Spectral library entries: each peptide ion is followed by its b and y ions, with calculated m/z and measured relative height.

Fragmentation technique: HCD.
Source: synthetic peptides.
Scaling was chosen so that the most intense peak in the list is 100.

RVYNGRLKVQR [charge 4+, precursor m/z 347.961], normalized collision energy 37
175.119/100 y1; 256.177/89 b2; 303.178/92 y2; 373.706/29 b6++; 402.246/60 y3;
419.240/34 b3; 428.777/33 y7++; 430.248/21 b7++; 485.799/43 y8++; 494.296/15 b8++;
530.341/28 y4; 567.331/10 y9++; 590.305/17 b5; 643.425/17 y5

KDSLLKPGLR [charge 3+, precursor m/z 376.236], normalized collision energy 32
175.119/14 y1; 221.642/30 y4++; 244.129/10 b2; 279.168/1 b5++; 285.690/2 y5++;
288.203/3 y2; 331.161/2 b3; 342.232/1 y6++; 345.224/26 y3; 391.742/1 b7++;
398.774/1 y7++; 442.277/100 y4; 444.245/4 b4; 499.803/3 y9++; 557.329/2 b5;
570.372/9 y5; 683.456/6 y6; 796.540/1 y7

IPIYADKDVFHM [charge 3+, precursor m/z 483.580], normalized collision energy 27
150.058/4 y1; 211.144/16 b2; 287.117/9 y2; 388.692/2 y6++; 434.186/4 y3;
481.724/2 y8++; 533.254/4 y4; 563.255/28 y9++; 619.797/23 y10++; 648.281/6 y5;
668.324/100 y11++; 776.376/3 y6; 891.403/3 y7; 962.440/8 y8; 1125.503/15 y9

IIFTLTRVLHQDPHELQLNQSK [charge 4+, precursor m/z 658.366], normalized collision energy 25
147.113/2 y1; 227.175/22 b2; 234.145/2 y2; 374.244/2 b3; 472.800/1 b8++;
475.292/1 b4; 476.246/2 y4; 525.262/1 y13+++; 548.791/3 y9++; 557.982/1 b14+++;
589.330/4 y5; 597.317/100 y10++; 600.997/2 b15+++; 638.691/2 b16+++; 654.831/2 y11++;
681.378/1 b17+++; 681.696/5 y17+++; 717.389/4 y6; 718.860/2 y12++; 719.414/78 b12++;
753.073/14 y19+++; 787.390/4 y13++; 802.096/93 y20+++; 830.473/3 y7; 836.470/1 b14++;
839.791/13 y21+++; 959.516/4 y8; 1057.677/1 b9; 1193.627/1 y10

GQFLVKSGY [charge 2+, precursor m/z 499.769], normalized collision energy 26
182.081/9 y1; 186.087/77 b2; 239.103/3 y2; 326.135/3 y3; 333.156/28 b3;
333.695/1 y6++; 407.229/10 y7++; 446.240/7 b4; 454.230/35 y4; 471.258/2 y8++;
545.308/4 b5; 553.298/53 y5; 666.382/51 y6; 760.435/2 b7; 813.451/100 y7;
817.457/3 b8

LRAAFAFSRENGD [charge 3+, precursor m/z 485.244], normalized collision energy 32
134.045/33 y1; 191.066/16 y2; 206.637/2 b4++; 270.192/4 b2; 280.171/3 b5++;
315.690/3 b6++; 341.230/6 b3; 412.267/43 b4; 412.680/3 y7++; 510.791/10 b9++;
559.335/86 b5; 575.312/9 b10++; 590.253/11 y5; 630.372/100 b6; 632.333/33 b11++;
660.844/23 b12++; 677.285/83 y6; 777.441/8 b7; 824.353/44 y7; 895.390/9 y8

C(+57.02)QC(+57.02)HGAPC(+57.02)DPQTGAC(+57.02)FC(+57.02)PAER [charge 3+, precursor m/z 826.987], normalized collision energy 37
175.119/28 y1; 289.096/16 b2; 304.162/3 y2; 449.127/12 b3; 472.251/56 y4;
543.681/15 b9++; 586.186/11 b4; 632.282/40 y5; 643.208/29 b5; 714.245/100 b6;
779.350/44 y6; 939.381/55 y7; 971.328/13 b8; 1010.418/27 y8; 1067.440/92 y9;
1086.355/71 b9; 1168.487/79 y10; 1296.546/5 y11; 1311.466/4 b11; 1393.599/4 y12